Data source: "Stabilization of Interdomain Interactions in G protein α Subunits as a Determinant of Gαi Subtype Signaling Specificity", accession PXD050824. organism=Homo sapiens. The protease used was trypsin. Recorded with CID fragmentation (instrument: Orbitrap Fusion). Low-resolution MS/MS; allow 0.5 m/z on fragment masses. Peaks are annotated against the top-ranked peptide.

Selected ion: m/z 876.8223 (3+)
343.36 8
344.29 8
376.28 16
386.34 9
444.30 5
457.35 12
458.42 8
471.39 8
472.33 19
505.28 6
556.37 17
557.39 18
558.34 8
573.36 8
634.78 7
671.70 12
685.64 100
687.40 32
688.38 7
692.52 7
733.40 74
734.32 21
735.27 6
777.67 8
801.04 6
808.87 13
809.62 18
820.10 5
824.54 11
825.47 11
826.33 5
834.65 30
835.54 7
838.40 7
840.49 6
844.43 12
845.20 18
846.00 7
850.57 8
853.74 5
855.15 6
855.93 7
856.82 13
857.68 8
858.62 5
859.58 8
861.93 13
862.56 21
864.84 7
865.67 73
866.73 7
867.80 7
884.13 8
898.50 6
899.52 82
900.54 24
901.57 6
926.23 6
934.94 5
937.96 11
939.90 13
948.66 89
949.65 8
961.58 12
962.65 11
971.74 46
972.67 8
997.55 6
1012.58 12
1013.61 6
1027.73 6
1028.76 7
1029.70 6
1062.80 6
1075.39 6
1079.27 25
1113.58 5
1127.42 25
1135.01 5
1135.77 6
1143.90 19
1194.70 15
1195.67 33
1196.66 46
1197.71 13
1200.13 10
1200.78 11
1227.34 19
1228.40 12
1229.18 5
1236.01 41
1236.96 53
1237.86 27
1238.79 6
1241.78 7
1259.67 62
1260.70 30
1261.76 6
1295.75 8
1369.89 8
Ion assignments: 376.28 is y1 +K(tmt) | 505.28 is y2 +E | 733.40 is y4 +PM | 862.56 is y5 +E | 961.58 is y6 +V | 1259.67 is y9 +PSN | 808.87 is y10^2+ +K(tmt) | 865.67 is y11^2+ +I | 971.74 is y13^2+ +PD | 1028.76 is y14^2+ +N | 1079.27 is y15^2+ +T | 1143.90 is y16^2+ +E | 343.36 is b1 +(tmt)-L | 472.33 is b2 +E | 573.36 is b3 +T | 687.40 is b4 +N | 899.52 is b6 +PD | 1012.58 is b7 +I | 1369.89 is b8 +K(tmt) | 685.64 is b8^2+ | 777.67 is b10^2+ +PS | 834.65 is b11^2+ +N | 884.13 is b12^2+ +V | 948.66 is b13^2+ +E | 1062.80 is b15^2+ +PM | 1127.42 is b16^2+ +E | 844.43 is y5-18 | 825.47 is b11-18^2+ | 444.30 is a2 | 688.38 is b4 iso1 | 734.32 is y4 iso1 | 900.54 is b6 iso1 | 1013.61 is b7 iso1 | 1260.70 is y9 iso1
Proposed peptides:
1. (tmt)-LETNPDIK(tmt)PSNVEPMEK(tmt) - 99%
Mods: a TMT 6/10/11-plex tag on the N-terminus, a TMT 6/10/11-plex tag on K8 and a TMT 6/10/11-plex tag on K17 | Formula: C107[13C]12H197N24[15N]3O36S | Monoisotopic mass: 2627.4449 Da | Precursor mass error: +0.1 ppm | Cleavages seen: 13 of 16 | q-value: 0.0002 | Source protein: Guanine nucleotide-binding protein-like 3 (GNL3, Q9BVP2) | Protein's organism: Homo sapiens